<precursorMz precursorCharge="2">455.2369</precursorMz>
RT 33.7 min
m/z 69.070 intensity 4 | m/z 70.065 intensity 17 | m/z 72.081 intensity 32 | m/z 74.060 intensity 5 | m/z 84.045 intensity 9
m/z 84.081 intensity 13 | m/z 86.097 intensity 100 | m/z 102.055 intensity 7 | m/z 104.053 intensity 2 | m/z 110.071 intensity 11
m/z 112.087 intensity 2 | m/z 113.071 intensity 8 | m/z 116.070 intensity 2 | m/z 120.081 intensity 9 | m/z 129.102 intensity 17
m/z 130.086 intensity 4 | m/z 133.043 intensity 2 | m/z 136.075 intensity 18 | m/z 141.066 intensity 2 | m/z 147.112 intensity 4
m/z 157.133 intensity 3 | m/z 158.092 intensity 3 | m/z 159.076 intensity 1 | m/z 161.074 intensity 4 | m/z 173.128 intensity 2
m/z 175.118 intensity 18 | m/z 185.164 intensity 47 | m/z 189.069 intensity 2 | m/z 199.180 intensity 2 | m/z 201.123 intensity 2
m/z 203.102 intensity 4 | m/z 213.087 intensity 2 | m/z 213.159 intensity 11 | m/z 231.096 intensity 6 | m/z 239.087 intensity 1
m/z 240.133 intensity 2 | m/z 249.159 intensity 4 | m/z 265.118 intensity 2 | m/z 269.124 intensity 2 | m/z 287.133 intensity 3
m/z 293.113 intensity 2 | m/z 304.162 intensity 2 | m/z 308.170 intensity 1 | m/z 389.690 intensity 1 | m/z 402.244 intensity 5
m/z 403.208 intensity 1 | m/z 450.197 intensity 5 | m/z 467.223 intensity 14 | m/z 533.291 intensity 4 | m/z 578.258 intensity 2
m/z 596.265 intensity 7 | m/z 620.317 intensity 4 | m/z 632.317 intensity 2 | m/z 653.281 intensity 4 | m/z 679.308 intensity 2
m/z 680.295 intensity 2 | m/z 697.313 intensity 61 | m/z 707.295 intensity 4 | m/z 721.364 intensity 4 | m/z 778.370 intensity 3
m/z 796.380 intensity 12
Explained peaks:
m/z 175.118: y1
m/z 304.162: y2
m/z 467.223: y3
m/z 596.265: y4
m/z 697.313: y5
m/z 796.380: y6
m/z 213.159: b2
m/z 158.092: y1-NH3
m/z 287.133: y2-NH3
m/z 450.197: y3-NH3
m/z 578.258: y4-H2O
m/z 679.308: y5-H2O
m/z 778.370: y6-H2O
m/z 389.690: y6-H2O^2+
m/z 185.164: a2
m/z 173.128: int(VT-CO)
m/z 201.123: int(VT)
m/z 203.102: int(TE-CO)
m/z 213.087: int(TE-H2O)
m/z 231.096: int(TE)
m/z 265.118: int(EY-CO)
m/z 293.113: int(EY)
m/z 72.081: immonium V
m/z 74.060: immonium T
m/z 84.045: immonium E-H2O
m/z 86.097: immonium L/I
m/z 102.055: immonium E
m/z 112.087: immonium R-NH3
m/z 136.075: immonium Y
ID: IVTEYER, probability 0.99
Formula: C40H64N10O14; Calculated mass: 908.4603 Da; Explained intensity: 72%; Bonds covered: 6 of 6; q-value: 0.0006

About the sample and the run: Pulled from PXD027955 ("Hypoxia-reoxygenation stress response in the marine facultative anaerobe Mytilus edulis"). Sample: Mytilus edulis. Sample details: material: digestive gland mitochondria; extract: phosphoprotein enrichment; treatment: normoxic control. Digest: trypsin. Run on Q Exactive.